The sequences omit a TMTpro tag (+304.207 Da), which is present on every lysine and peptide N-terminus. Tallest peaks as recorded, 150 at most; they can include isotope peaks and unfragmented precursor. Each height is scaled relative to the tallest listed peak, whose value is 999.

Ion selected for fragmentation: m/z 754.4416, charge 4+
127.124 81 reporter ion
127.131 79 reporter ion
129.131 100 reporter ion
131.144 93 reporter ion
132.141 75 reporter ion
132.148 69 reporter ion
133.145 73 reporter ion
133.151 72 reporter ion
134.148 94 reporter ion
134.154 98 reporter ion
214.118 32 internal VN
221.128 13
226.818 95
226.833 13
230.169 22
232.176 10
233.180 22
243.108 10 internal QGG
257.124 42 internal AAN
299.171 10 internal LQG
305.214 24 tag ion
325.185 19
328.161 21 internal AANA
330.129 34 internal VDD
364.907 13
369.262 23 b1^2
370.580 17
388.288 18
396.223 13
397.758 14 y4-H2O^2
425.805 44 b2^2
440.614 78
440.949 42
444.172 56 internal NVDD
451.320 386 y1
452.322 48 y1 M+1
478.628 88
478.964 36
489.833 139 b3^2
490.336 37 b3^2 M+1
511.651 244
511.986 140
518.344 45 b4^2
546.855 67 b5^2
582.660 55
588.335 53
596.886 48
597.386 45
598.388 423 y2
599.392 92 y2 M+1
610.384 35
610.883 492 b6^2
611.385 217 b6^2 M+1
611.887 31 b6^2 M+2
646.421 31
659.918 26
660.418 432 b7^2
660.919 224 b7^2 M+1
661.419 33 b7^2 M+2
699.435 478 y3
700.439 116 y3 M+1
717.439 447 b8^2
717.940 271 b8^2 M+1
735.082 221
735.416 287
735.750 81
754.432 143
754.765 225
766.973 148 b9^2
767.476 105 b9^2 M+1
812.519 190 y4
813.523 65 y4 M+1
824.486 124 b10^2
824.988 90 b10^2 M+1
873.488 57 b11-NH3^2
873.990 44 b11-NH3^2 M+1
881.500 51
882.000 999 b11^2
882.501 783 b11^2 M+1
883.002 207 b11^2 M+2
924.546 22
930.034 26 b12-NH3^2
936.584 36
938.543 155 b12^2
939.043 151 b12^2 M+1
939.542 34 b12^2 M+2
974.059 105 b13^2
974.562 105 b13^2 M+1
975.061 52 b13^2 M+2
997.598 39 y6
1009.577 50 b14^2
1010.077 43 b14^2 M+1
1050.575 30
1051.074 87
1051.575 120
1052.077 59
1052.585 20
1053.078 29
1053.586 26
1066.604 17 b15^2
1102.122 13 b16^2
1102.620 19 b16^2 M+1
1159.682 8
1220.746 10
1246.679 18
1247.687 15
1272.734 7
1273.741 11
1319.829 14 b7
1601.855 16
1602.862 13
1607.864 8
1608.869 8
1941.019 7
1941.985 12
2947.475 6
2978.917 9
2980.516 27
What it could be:
* KLQGGQVNVDDLAANALTFK [99%]
Precursor mass error: -0.3 ppm
Share of listed intensity explained: 76%
Bond coverage: 19 of 19
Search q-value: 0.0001
Species: Bdellovibrio bacteriovorus

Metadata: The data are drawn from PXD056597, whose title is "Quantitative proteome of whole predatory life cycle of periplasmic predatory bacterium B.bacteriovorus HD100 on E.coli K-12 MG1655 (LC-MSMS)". Sample organism: Bdellovibrio bacteriovorus HD100. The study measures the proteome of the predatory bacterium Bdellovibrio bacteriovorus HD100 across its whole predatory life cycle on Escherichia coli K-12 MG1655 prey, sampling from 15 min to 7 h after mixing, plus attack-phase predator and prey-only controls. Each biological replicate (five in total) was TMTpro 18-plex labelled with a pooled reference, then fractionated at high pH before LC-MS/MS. Sample conditions: strain: HD100 and K-12 MG1655; material: cell pellet; genotype: wild type; medium: Ca/HEPES buffer. Cleavage enzyme: trypsin. Instrument: Orbitrap Fusion Lumos.